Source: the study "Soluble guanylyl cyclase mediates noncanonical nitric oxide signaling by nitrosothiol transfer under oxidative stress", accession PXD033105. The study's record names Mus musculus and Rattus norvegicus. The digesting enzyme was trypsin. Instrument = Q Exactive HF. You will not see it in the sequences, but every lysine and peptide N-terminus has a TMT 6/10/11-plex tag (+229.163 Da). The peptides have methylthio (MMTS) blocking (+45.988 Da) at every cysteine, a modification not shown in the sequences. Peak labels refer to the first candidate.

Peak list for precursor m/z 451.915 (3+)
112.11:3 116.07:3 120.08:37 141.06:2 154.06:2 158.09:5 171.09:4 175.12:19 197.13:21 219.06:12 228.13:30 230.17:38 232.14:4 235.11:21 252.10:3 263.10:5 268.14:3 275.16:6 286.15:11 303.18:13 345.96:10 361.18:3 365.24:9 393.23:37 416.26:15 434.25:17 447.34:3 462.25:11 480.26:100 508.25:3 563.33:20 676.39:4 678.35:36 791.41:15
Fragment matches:
m/z 175.12: y1
m/z 303.18: y2
m/z 416.26: y3
m/z 563.33: y4
m/z 678.35: y5
m/z 393.23: b1
m/z 480.26: b2
m/z 676.39: b4
m/z 791.41: b5
m/z 158.09: y1-NH3
m/z 286.15: y2-NH3
m/z 462.25: b2-H2O
m/z 365.24: a1
m/z 197.13: internal PV
m/z 235.11: internal DF-CO
m/z 263.10: internal DF
m/z 120.08: F immonium
m/z 230.17: tag ion
Possible sequences:
  YSPVDFLQR (high, 99%)
Backbone bonds with an ion: 7 of 8 | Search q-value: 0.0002 | Precursor neutral mass: 1352.723 Da | Residues whose order the peaks leave open: P3-V4